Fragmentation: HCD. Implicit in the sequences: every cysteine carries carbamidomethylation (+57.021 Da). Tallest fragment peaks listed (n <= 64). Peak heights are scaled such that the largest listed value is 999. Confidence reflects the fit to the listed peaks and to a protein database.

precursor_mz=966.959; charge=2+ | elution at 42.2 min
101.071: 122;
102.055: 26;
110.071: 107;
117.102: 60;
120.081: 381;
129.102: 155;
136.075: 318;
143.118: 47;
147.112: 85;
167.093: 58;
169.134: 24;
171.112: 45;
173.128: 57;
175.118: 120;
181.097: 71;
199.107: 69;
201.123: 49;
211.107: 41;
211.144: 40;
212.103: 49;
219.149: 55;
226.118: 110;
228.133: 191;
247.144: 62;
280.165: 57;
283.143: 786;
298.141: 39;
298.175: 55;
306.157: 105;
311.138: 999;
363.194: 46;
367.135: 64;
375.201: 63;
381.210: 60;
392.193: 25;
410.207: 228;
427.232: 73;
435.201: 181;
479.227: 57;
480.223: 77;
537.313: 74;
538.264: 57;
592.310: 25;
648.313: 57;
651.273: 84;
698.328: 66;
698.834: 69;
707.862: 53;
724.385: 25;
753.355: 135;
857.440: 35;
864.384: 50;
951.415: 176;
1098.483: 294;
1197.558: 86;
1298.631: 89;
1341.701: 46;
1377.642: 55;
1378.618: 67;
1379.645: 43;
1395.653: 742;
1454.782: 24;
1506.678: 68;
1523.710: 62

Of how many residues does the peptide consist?
16 residues long.

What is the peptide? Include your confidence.
YFVQPTVFSNVTDEMR
ID confidence: very high, 99%
Other candidates: none in contention

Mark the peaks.
101.07 imm(Q); 102.06 imm(E); 120.08 imm(F); 136.08 imm(Y); 171.11 internal PT-28; 173.13 internal TV-28; 175.12 y1; 181.10 internal PT-18; 199.11 internal PT; 201.12 internal TV; 219.15 internal FV-28; 226.12 internal QP; 228.13 internal VQ; 247.14 internal FV; 280.17 internal PTV-18; 283.14 a2; 298.18 internal PTV; 306.16 y2; 311.14 b2; 375.20 internal FVQ; 392.19 b3-18; 410.21 b3; 435.20 y3; 538.26 b4; 651.27 y5; 698.33 y12^2; 698.83 y12^2 iso1; 753.36 y13-18^2; 864.38 y7; 951.42 y8; 1098.48 y9; 1197.56 y10; 1377.64 y12-18; 1378.62 y12-17; 1395.65 y12; 1506.68 y13-17; 1523.71 y13

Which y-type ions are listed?
y1, y2, y3, y5, y7, y8, y9, y10, y12 and y13.

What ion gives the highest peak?
m/z 311.138 is labelled b2, which refers to the first 2 residues (YF), charge 1+.